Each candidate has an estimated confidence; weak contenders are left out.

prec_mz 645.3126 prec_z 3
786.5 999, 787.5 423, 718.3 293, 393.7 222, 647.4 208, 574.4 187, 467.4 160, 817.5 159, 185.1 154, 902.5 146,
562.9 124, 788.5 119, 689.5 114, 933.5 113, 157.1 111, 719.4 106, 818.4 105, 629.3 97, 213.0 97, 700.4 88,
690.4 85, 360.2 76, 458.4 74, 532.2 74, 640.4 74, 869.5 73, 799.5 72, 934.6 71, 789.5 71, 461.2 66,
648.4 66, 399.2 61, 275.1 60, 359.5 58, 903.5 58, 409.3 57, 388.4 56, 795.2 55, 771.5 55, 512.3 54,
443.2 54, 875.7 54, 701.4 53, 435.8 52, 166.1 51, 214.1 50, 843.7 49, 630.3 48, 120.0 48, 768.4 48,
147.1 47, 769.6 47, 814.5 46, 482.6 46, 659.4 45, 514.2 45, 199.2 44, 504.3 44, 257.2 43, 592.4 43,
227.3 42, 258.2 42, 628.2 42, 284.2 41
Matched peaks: y1 147.1, y3 388.4, y5 574.4, y6 689.5, y7 786.5, y7^2+ 393.7, y8 933.5, y8^2+ 467.4, y16^2+ 875.7, b2 185.1, b9 902.5, y2-H2O 257.2, y7-H2O 768.4, b14-H2O^2+ 700.4, y7 isotope 787.5, b9 isotope 903.5, y8 isotope 934.6
Best candidate: IAPDFTADAVM[+15.9949]PN[+0.9840]GEIQK [98%]
Modifications: oxidation on M11 and deamidation on N13 | Formula: C84H132N20O30S | Error: +1.1 ppm | Matched intensity: 46% | Bonds covered: 8 of 17 | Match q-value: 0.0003 | Source protein: Peroxiredoxin PRX3 (PRX3, A0A125YZK4) | Residues: 91-108 | Taxon: Toxoplasma gondii | Measured neutral mass: 1932.916 Da | Residues whose order the peaks leave open: I1-A2, P3-A9, G14-E15, I16-Q17

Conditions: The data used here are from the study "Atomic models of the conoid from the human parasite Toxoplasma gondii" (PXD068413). The sample was taken from Toxoplasma gondii. Enzymatic digestion was performed using trypsin. The mass spectrometer used for acquisition was Orbitrap Eclipse. Fragments were measured at unit resolution, so match them within 0.5 m/z.